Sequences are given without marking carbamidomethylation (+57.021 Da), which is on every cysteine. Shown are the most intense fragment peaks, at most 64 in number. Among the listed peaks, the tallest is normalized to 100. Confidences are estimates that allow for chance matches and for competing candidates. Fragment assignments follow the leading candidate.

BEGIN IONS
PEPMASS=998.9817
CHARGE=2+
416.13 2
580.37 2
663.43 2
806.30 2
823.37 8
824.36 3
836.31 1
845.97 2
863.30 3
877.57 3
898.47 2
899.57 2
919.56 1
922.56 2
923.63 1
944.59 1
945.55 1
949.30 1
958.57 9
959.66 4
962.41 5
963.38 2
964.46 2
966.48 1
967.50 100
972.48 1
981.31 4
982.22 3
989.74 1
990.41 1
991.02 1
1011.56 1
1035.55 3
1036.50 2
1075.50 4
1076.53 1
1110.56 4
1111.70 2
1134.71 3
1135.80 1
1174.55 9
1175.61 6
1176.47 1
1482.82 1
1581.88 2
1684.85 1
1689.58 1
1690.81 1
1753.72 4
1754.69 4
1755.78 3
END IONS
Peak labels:
823.37 y7
922.56 y8 +V
1035.55 y9 +L
1134.71 y10 +V
863.30 b8
962.41 b9 +V
1075.50 b10 +L
1174.55 b11 +V
1753.72 b16
877.57 b16++
824.36 y7 isotope
923.63 y8 isotope
963.38 b9 isotope
1036.50 y9 isotope
1076.53 b10 isotope
1135.80 y10 isotope
1175.61 b11 isotope
1754.69 b16 isotope
Candidates, best first:
1. GSRDNM[Oxidation]SVVLVCFSNAPK | strong
Modified residues: oxidation on M6
Elemental formula: C83H137N25O28S2
Calculated monoisotopic mass: 1995.9506 Da
Mass error: -0.9 ppm
Matched intensity: 28%
Taxon: Mus musculus
Observed mass: 1995.949 Da
Residues the ladder does not order: G1-V8, C12-A16, P17-K18

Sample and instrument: Organism: Mus musculus. Conditions of this sample: strain: Neuro2A; material: cells; extract: FLAG immunoprecipitate. Peptides were produced with trypsin as the protease. Instrument for these spectra: LTQ Orbitrap. Expect fragment mass errors of up to 0.5 m/z.